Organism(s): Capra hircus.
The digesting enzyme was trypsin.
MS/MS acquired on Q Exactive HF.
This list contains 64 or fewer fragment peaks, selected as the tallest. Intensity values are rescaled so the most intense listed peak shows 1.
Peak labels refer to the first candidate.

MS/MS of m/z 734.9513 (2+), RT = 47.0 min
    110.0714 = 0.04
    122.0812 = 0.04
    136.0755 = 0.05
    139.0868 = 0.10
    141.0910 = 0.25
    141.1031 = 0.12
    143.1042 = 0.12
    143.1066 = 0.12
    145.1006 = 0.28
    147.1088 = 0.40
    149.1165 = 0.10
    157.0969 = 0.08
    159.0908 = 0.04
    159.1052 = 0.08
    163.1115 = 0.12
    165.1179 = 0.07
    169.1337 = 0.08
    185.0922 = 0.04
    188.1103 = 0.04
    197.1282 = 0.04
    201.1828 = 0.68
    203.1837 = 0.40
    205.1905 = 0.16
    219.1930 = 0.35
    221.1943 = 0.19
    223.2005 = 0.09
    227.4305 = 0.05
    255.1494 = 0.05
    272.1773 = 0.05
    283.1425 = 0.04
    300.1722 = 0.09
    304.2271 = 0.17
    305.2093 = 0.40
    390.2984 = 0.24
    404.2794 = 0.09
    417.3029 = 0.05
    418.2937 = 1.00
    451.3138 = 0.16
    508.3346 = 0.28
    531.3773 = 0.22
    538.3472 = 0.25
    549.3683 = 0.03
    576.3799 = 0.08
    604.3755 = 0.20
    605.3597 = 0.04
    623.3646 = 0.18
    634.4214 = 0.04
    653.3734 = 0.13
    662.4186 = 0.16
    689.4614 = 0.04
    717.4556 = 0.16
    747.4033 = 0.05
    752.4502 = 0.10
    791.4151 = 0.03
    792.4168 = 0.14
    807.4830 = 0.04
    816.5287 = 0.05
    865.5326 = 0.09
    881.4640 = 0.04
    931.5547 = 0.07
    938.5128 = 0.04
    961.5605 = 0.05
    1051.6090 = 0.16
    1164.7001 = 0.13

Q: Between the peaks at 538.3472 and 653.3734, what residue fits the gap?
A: The match is aspartate (D): gap 115.0262, residue mass 115.0269.

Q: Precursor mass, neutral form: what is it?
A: The m/z less the proton mass (1.00728), all multiplied by 2, is 1467.888 Da.

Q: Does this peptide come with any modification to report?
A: Yes. Reportable: an iTRAQ 8-plex tag on the N-terminus and an iTRAQ 8-plex tag on K7.

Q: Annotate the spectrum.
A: y1 = 451.3138, y2 = 538.3472, y3 = 653.3734, y4 = 752.4502, y5 = 865.5326, y6 = 1051.6090, b1 = 418.2937, b2 = 604.3755, b3 = 717.4556, b4 = 816.5287, b5 = 931.5547, a1 = 390.2984, a2 = 576.3799, a3 = 689.4614, immonium W = 159.0908

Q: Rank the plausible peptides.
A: [iTRAQ8plex]-IWLVDSK[iTRAQ8plex] - 0.99

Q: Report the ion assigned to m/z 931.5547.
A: The ion b5 accounts for m/z 931.5547: the first 5 residues (IWLVD), charge 1+.

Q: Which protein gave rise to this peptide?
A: Malic enzyme (A0A8C2XVX7), residues 396 to 402; number of other genes with the same peptide: 8.

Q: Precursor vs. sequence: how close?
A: Calc. m/z 734.9528, error -2.1 ppm.